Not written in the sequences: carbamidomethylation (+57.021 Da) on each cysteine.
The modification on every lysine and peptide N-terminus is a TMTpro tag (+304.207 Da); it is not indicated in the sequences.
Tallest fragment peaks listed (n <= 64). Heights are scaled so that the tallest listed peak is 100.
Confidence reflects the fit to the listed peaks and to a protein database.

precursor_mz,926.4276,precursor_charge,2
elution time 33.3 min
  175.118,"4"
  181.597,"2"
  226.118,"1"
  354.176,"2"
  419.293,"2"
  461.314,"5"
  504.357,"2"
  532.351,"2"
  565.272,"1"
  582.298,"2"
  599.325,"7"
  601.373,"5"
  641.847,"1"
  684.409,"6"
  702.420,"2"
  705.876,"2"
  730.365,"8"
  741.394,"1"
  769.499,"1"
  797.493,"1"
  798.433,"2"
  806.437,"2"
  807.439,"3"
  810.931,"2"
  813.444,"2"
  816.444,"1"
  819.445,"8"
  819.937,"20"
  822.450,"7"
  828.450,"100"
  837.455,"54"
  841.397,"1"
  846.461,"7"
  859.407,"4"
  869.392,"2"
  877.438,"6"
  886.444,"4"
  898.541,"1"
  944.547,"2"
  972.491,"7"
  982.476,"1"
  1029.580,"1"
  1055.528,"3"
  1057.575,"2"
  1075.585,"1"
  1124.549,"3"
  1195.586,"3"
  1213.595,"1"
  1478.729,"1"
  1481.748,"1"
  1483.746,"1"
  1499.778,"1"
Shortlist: {"RAS[+79.9663]T[+79.9663]IEMPQQAR": 0.99}
Theoretical neutral mass: 1850.8436 Da; Backbone bonds with an ion: 7 of 11; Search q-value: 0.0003; Protein: Phospholamban (Pln, P61014); Residues: 14-25; Neutral mass: 1850.841 Da; Residues the ladder does not order: S3-T4, P8-A11
Assigned peaks: 730.365 [y6], 599.325 [y5], 972.491 [y8], 877.438 [precursor-H3PO4^2], 601.373 [b3-H3PO4], 461.314 [b1], 859.407 [y7], 175.118 [y1], 1055.528 [y9-H3PO4], 582.298 [y5-NH3], 504.357 [a2], 532.351 [b2], 841.397 [y7-H2O]

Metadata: The sample was taken from Mus musculus. Experimental condition: strain: Collaborative Cross strains (mixed in multiplex); material: heart; treatment: fasted 6 hours; extract: Fe-NTA phosphopeptide enrichment; multiplexed samples: male and female mice of 58 Collaborative Cross strains plus pooled reference. The proteins were cleaved with trypsin. The fragments were produced by HCD.